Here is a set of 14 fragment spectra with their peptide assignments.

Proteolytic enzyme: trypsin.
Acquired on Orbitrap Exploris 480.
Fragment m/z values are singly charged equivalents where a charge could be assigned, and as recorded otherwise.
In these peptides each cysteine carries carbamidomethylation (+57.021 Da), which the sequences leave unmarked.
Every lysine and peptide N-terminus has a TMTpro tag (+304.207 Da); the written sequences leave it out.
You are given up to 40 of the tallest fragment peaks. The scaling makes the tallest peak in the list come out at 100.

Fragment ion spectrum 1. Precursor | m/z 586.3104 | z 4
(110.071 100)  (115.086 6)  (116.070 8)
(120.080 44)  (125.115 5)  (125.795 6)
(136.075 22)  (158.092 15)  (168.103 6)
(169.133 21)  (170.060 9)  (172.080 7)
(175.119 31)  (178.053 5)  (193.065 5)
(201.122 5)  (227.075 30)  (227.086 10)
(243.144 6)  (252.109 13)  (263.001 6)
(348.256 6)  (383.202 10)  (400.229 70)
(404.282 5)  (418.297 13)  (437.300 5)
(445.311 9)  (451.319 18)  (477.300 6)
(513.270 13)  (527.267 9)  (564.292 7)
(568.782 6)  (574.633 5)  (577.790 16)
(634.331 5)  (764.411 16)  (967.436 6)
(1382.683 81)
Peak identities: 110.071 = imm. H, 1382.683 = b9+, 400.229 = y4+, 175.119 = y1+, 136.075 = imm. Y, 577.790 = b7++, 764.411 = y8+, 158.092 = y1-NH3+, 252.109 = internal GGH, 383.202 = y4-NH3+, 527.267 = b6++, 568.782 = b7-H2O++, 634.331 = b8++
Match: YRGENETLDPVGGHIPGAR (0.90)
PTMs: only the fixed ones
Matched intensity: 59%
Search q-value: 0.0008

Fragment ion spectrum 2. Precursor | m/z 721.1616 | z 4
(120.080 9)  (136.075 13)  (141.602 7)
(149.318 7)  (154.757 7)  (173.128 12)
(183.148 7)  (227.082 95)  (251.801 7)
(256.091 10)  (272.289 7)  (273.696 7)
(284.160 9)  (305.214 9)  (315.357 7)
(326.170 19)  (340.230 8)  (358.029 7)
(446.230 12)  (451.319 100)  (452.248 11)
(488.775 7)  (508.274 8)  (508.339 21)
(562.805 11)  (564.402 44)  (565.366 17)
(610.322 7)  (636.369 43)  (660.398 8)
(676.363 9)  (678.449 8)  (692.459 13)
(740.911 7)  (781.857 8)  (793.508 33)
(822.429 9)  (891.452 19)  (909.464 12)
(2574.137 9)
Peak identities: 451.319 = y1+, 564.402 = y2+, 636.369 = b3+, 793.508 = y4+, 326.170 = internal PID, 891.452 = b6-H2O+, 692.459 = y3+, 909.464 = b6+, 452.248 = b1+, 305.214 = cleaved tag, 822.429 = b5+
Match: M(+15.99)AIGESITNIAAAPIDSLTQLK (0.90)
PTMs: oxidation on M1
Matched intensity: 47%
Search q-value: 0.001

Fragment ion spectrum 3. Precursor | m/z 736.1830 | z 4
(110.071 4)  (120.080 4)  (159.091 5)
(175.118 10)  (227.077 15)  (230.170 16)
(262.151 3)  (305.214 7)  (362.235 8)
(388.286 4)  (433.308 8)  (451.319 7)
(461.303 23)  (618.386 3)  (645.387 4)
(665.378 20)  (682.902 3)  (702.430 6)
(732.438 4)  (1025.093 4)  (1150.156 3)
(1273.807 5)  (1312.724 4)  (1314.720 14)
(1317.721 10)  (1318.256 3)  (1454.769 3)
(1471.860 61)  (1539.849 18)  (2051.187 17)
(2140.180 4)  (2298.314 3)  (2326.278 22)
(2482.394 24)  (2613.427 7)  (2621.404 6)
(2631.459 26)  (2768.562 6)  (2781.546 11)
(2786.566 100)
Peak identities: 461.303 = b2+, 665.378 = y5+, 1539.849 = y10+, 175.118 = y1+, 433.308 = a2+, 362.235 = b1+, 305.214 = cleaved tag, 1273.807 = b7+, 120.080 = imm. F, 645.387 = b4+
Match: GVPSPVKEPEKTDMVIFR (0.90)
PTMs: only the fixed ones
Matched intensity: 21%
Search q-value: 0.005

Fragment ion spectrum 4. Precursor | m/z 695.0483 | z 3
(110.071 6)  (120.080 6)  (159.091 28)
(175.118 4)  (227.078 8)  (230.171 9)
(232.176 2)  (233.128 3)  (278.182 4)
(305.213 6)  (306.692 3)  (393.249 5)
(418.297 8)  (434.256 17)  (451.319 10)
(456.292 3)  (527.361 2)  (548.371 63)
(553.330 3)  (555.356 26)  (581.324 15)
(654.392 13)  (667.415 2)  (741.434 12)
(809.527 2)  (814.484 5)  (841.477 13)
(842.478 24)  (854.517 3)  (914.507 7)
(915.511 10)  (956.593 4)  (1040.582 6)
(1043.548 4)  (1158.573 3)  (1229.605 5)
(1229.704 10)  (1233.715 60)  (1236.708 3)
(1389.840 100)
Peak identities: 159.091 = imm. W, 555.356 = b2+, 654.392 = y6+, 741.434 = b3+, 418.297 = b1+, 914.507 = y8+, 305.213 = cleaved tag, 110.071 = imm. H, 1040.582 = b6+, 1229.605 = y11+, 175.118 = y1+, 1043.548 = y9+, 278.182 = b2++, 854.517 = b4+, 1158.573 = y10+, 456.292 = y4+, 527.361 = a2+
Match: LHWLADEPYPTPLAR (0.99)
PTMs: only the fixed ones
Matched intensity: 27%
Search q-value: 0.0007

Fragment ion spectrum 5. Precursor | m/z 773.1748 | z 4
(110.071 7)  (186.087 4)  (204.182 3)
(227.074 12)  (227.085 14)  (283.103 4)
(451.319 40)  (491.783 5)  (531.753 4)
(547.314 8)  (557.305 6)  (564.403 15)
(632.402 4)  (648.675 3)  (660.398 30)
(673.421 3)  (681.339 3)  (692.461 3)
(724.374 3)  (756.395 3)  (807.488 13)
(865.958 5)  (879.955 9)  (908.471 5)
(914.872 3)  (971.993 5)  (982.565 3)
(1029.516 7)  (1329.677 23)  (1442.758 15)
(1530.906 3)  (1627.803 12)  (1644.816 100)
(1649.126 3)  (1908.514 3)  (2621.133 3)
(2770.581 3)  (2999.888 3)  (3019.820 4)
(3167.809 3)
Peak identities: 1644.816 = b13+, 451.319 = y1+, 1329.677 = b10+, 1442.758 = b11+, 564.403 = y2+, 807.488 = y4+, 110.071 = imm. H, 557.305 = b8++, 971.993 = b16++, 491.783 = b7++, 186.087 = internal GQ, 673.421 = b4+, 756.395 = b12-H2O++, 982.565 = b7+, 692.461 = y3+
Match: LSPATAHMTDLSDIGQNLLDQIK (0.99)
PTMs: only the fixed ones
Matched intensity: 62%
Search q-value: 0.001

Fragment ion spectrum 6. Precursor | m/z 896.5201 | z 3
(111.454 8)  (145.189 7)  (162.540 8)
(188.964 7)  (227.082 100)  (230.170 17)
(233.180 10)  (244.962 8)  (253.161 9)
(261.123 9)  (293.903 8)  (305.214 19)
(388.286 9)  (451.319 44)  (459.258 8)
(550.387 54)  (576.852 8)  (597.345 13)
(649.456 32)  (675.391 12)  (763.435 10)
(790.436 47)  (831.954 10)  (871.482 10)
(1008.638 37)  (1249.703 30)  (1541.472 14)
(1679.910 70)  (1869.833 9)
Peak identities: 1679.910 = b9+, 550.387 = y2+, 451.319 = y1+, 1008.638 = y6+, 649.456 = y3+, 1249.703 = b5+, 305.214 = cleaved tag, 261.123 = internal PY, 459.258 = internal PYVV
Match: YKEYGVTETPYVVVK (0.90)
PTMs: only the fixed ones
Matched intensity: 48%
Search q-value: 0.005

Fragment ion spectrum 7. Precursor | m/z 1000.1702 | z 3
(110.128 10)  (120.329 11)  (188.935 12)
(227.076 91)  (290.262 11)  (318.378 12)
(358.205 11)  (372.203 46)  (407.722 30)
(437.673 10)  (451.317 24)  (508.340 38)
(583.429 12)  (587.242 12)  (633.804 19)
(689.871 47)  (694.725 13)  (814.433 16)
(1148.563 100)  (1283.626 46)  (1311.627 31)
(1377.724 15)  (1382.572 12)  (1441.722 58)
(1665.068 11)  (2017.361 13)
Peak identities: 1148.563 = b8+, 1441.722 = y10+, 372.203 = b4++, 1283.626 = a9+, 508.340 = y2+, 1311.627 = b9+, 407.722 = b5++, 451.317 = y1+, 814.433 = b5+, 1377.724 = y10-CH4SO+, 587.242 = internal PPNYD
Match: VDSHAYNGYFVPPNYDSM(+15.99)IGK (0.90)
PTMs: oxidation on M18
Matched intensity: 58%
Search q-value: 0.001

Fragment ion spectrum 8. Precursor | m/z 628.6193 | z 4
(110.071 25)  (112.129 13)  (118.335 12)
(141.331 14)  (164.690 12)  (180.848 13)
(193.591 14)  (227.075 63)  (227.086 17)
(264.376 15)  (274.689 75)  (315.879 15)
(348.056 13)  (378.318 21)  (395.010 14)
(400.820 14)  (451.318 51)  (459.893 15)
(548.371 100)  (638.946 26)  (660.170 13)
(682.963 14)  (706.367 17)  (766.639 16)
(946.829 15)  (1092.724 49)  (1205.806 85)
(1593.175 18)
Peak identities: 548.371 = y2+, 1205.806 = b5+, 274.689 = y2++, 451.318 = y1+, 1092.724 = b4+
Match: IKLELVGEDDAGDPK (0.90)
PTMs: only the fixed ones
Matched intensity: 47%
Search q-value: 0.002

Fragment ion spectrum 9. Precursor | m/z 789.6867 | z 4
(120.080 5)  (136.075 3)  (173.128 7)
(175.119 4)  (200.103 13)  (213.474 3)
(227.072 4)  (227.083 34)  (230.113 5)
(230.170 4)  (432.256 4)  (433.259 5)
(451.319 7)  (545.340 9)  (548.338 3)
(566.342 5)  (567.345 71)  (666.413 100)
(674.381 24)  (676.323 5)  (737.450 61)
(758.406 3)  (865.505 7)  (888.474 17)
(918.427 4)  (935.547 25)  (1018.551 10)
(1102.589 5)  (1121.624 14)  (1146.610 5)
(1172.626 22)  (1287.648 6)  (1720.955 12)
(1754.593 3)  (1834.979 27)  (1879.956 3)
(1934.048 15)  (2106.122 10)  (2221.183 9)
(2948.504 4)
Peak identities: 666.413 = b3+, 567.345 = b2+, 737.450 = b4+, 1834.979 = y14+, 674.381 = y6+, 1172.626 = y11+, 888.474 = y8+, 1934.048 = y15+, 1121.624 = b8+, 200.103 = internal AQ, 2106.122 = y17+, 545.340 = y5+, 865.505 = b5+, 1287.648 = y12+, 175.119 = y1+, 432.256 = y4+, 136.075 = imm. Y, 548.338 = internal DK
Match: YVVAQANATVDKDGNLVDELVSAR (0.99)
PTMs: only the fixed ones
Matched intensity: 71%
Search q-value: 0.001

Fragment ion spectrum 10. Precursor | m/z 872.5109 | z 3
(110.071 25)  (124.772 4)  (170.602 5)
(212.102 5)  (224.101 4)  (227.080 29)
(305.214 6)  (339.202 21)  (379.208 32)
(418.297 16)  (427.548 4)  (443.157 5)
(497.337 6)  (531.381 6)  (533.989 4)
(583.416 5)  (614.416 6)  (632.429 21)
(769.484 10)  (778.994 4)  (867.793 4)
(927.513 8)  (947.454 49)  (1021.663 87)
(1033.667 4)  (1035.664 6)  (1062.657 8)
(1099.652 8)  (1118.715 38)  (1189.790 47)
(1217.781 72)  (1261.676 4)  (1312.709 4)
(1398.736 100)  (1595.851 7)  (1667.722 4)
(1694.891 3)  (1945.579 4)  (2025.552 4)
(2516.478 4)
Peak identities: 1398.736 = y13+, 1021.663 = b4+, 1217.781 = b6+, 947.454 = y9+, 1189.790 = a6+, 1118.715 = b5+, 379.208 = y3+, 339.202 = internal PIQ, 418.297 = b1+, 769.484 = b9-H2O++, 305.214 = cleaved tag, 212.102 = internal NP
Match: LKGNPVPIQIPVGAEDGFR (0.90)
PTMs: only the fixed ones
Matched intensity: 71%
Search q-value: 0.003

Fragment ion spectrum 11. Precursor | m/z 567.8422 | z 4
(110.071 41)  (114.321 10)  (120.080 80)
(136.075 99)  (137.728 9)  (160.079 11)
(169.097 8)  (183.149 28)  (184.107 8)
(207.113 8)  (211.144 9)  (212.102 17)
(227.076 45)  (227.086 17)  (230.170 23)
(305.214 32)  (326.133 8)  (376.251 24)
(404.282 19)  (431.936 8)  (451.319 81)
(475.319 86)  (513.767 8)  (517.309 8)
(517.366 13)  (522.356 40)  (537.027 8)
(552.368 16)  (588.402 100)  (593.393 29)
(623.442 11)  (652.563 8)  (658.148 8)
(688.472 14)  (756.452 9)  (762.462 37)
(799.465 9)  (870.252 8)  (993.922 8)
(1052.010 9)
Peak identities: 588.402 = b3+, 136.075 = imm. Y, 475.319 = b2+, 451.319 = y1+, 522.356 = y2+, 305.214 = cleaved tag, 593.393 = y3+, 183.149 = internal PL-CO, 376.251 = b1+, 211.144 = internal PL, 756.452 = y4+, 169.097 = internal AP
Match: AVIVTNETVAPLYAAK (0.90)
PTMs: only the fixed ones
Matched intensity: 54%
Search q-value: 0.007

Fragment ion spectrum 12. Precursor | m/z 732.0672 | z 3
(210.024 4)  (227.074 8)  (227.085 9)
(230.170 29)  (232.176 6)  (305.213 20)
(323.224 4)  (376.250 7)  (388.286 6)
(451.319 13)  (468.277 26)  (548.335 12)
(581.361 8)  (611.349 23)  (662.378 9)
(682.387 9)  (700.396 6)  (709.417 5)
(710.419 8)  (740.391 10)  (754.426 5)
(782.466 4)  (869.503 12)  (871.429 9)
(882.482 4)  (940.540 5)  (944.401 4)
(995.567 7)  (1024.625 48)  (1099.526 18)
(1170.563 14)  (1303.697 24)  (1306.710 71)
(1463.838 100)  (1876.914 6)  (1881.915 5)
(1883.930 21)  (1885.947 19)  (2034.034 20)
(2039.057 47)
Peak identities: 1024.625 = b4+, 611.349 = y2+, 305.213 = cleaved tag, 1099.526 = y6+, 1170.563 = y7+, 451.319 = y1+, 548.335 = b5++, 740.391 = y3+, 662.378 = b7++, 871.429 = y4+, 376.250 = b1+
Match: AKTDAPMMECK (0.99)
PTMs: only the fixed ones
Matched intensity: 27%
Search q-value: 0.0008

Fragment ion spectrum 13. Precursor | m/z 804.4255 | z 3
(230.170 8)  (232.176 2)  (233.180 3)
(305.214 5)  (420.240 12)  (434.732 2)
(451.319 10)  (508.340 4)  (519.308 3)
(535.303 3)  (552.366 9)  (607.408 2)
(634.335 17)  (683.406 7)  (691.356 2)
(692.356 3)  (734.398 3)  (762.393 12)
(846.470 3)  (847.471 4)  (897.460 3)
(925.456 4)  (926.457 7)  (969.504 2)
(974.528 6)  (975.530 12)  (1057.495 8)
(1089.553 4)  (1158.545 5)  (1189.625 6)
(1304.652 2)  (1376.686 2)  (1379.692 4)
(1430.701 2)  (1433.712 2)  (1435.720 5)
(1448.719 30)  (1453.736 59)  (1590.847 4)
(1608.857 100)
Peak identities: 451.319 = y1+, 305.214 = cleaved tag, 508.340 = y2+, 1590.847 = y12-NH3+, 535.303 = b2+, 607.408 = y3+
Match: TEPGDENNQDISSLVGK (0.90)
PTMs: only the fixed ones
Matched intensity: 7%
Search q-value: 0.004

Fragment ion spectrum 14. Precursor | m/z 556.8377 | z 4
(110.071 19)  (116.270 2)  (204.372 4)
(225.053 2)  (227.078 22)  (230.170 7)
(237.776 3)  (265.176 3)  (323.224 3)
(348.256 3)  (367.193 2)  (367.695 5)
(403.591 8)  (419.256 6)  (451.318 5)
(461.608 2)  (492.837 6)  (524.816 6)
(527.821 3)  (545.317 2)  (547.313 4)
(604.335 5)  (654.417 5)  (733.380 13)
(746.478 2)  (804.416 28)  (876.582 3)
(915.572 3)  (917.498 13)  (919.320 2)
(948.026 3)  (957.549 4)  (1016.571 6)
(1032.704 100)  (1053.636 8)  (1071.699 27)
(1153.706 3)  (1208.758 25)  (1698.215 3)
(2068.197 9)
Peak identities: 804.416 = b5+, 1071.699 = y4+, 1208.758 = y5+, 110.071 = imm. H, 733.380 = b4+, 917.498 = b6+, 403.591 = y5+++, 492.837 = y3++, 1016.571 = b7+, 419.256 = b1+, 451.318 = y1+, 604.335 = b3+, 654.417 = y6++, 547.313 = b2+, 746.478 = y8++
Match: NQGEALVHSTKK (0.99)
PTMs: only the fixed ones
Matched intensity: 45%
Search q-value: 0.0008